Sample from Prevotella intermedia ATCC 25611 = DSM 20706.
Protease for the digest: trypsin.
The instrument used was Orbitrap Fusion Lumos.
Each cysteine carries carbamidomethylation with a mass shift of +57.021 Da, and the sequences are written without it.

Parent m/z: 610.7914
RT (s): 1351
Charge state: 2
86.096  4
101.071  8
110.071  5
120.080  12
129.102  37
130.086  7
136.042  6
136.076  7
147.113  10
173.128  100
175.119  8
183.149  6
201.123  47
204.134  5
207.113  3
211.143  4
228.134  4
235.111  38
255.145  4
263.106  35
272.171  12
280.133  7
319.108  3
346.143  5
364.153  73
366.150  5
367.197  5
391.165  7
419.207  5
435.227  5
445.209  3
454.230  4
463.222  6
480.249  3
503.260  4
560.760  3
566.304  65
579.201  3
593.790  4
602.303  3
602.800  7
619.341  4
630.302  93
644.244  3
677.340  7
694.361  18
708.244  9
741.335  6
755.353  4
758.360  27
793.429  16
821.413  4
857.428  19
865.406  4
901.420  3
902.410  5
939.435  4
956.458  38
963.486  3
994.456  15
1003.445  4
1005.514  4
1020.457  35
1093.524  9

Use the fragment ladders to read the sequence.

The precursor sits at m/z 610.7914 with charge 2+, so the neutral mass is 1219.568 Da.

y ions, from the C-terminus, starting at water plus a proton (19.018):
y1 175.119: +156.101 = R
y2 272.171: +97.052 = P
y3 419.207: +147.036 = M(+15.99)
y5 630.302: +211.095 = maybe N + P; order not shown
y6 758.360: +128.058 = Q
y7 857.428: +99.068 = V
y8 1020.457: +163.029 = M(+31.99)
Subtracting the last y ion from MH+: 200.12 = maybe L/I + S, or T + V; order not shown

b series from the N-terminal end, starting value H+ (1.007):
b2 201.123: +200.116 = maybe L/I + S, or T + V; order not shown
b3 364.153: +163.030 = M(+31.99)
b4 463.222: +99.069 = V

The steps fix [200.116 Da]M[Dioxidation]VQ[211.095 Da]M[Oxidation]PR, where a mass stands for residues that they leave open.

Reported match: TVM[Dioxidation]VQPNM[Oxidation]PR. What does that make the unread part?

The gap of 200.116 is TV, calculated 200.116.
The gap of 211.095 is PN, calculated 211.096.
Total: 1219.569 Da calculated, 1219.568 Da from the precursor.

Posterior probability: 90%
Identified fragments: immonium Q 101.071, a2 173.128, y1 175.119, b2 201.123, int VQ 228.134, int VM[Dioxidation]-CO 235.111, y2-NH3 255.145, int VM[Dioxidation] 263.106, y2 272.171, b3-H2O 346.143, b3 364.153, int M[Dioxidation]VQ 391.165, y3 419.207, a4 435.227, b4-H2O 445.209, b4 463.222, y5-CH4SO 566.304, y5 630.302, y6-CH4SO 694.361, y6-NH3 741.335, y6 758.360, y7-CH4SO 793.429, y7 857.428, y8-CH4SO 956.458, y8 1020.457